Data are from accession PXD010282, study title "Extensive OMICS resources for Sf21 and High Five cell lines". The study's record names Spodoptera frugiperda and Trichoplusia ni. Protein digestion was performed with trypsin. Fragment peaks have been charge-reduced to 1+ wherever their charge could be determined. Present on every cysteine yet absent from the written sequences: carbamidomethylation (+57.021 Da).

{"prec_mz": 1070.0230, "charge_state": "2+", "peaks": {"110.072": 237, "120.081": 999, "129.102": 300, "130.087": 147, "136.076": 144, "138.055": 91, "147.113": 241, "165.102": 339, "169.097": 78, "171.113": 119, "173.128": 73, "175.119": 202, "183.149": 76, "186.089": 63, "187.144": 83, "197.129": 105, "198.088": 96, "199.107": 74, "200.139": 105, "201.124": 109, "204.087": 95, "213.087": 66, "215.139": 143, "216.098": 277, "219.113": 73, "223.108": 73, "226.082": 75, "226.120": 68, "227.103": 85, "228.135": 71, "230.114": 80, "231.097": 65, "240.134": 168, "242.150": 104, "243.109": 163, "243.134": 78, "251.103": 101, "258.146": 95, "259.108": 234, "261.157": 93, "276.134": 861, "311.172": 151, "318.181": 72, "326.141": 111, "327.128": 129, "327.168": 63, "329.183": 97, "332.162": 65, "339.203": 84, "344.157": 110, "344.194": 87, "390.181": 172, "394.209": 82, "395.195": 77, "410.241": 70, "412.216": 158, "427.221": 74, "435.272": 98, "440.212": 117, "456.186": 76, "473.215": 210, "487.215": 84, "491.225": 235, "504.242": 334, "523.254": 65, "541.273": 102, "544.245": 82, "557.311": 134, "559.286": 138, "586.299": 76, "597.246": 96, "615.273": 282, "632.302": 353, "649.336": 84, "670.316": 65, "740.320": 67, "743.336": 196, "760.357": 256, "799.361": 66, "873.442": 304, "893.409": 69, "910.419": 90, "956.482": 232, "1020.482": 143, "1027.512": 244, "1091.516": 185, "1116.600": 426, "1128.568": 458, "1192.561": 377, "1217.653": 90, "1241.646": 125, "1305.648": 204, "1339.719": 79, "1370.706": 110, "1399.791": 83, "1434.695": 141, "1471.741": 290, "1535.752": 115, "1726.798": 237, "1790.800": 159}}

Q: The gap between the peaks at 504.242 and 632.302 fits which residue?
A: Peak-to-peak difference 128.060; matches glutamine (Q), residue mass 128.059.

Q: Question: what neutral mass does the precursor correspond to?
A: 2138.031 Da, calculated as (m/z − 1.00728) × 2.

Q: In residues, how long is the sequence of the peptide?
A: Peptide length = 18 residues.

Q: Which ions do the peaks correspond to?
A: imm. F (120.081), y1-H2O+ (129.102), y1-NH3+ (130.087), y1+ (147.113), y2-H2O+ (258.146), b2-NH3+ (259.108), b2+ (276.134), internal NTL-H2O (311.172), internal QNT-H2O (326.141), internal NTL (329.183), internal AM(ox)L (332.162), internal QNT (344.157), b3+ (390.181), b4-H2O+ (473.215), y4-NH3+ (487.215), b4+ (491.225), y4+ (504.242), b5-H2O+ (586.299), y5-NH3+ (615.273), y5+ (632.302), y6-NH3+ (743.336), y6+ (760.357), y7+ (873.442), y8-CH4SO+ (956.482), y8+ (1020.482), y9-CH4SO+ (1027.512), y9+ (1091.516), y10-CH4SO+ (1128.568), y10+ (1192.561), y11-CH4SO+ (1241.646), y11+ (1305.648), y12-CH4SO+ (1370.706), y12+ (1434.695), y13-CH4SO+ (1471.741), y13+ (1535.752)

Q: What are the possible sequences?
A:
* FQNTLTEITAM(ox)LQQNNEK [99%]

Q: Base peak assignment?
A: The peak at m/z 120.081 is assigned to imm. F, which represents the immonium ion of phenylalanine.

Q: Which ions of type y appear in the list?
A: y1, y4, y5, y6, y7, y8, y9, y10, y11, y12 and y13.

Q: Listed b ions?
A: b2, b3 and b4.

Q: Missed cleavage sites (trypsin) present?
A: It has none.